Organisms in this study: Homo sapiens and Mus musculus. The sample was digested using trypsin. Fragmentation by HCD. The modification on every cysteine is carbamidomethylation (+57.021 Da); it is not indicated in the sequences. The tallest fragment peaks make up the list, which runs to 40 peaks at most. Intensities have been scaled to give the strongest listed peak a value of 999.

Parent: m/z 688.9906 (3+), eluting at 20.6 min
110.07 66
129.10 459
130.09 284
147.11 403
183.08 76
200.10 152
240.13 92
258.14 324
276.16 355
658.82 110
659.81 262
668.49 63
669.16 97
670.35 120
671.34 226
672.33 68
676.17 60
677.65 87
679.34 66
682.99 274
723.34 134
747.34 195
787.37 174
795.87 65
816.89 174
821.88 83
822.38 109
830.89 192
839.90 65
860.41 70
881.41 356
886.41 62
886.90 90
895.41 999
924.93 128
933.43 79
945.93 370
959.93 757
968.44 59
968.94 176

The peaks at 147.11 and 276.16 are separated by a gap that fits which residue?
The gap equals 129.05 and corresponds to glutamate (E), which has a residue mass of 129.04.

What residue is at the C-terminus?
Lysine [K].

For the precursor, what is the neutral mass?
2063.950 Da = 3 × (m/z − 1.00728).

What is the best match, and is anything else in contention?
AQFERDLQGRDEQSEEK 99%

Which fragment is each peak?
* 129.10 = y1-H2O
* 130.09 = y1-NH3
* 147.11 = y1
* 183.08 = b2-NH3
* 200.10 = b2
* 258.14 = y2-H2O
* 276.16 = y2
* 658.82 = b11²⁺
* 659.81 = y11²⁺
* 682.99 = prec-H2O³⁺
* 723.34 = b12²⁺
* 747.34 = b6
* 787.37 = b13²⁺
* 821.88 = b14-H2O²⁺
* 822.38 = b14-NH3²⁺
* 830.89 = b14²⁺
* 886.41 = b15-H2O²⁺
* 886.90 = b15-NH3²⁺
* 895.41 = b15²⁺
* 924.93 = y15-NH3²⁺
* 933.43 = y15²⁺
* 959.93 = b16²⁺

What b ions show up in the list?
b2, b6, b11, b12, b13, b14, b15 and b16.

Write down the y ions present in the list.
y1, y2, y11 and y15.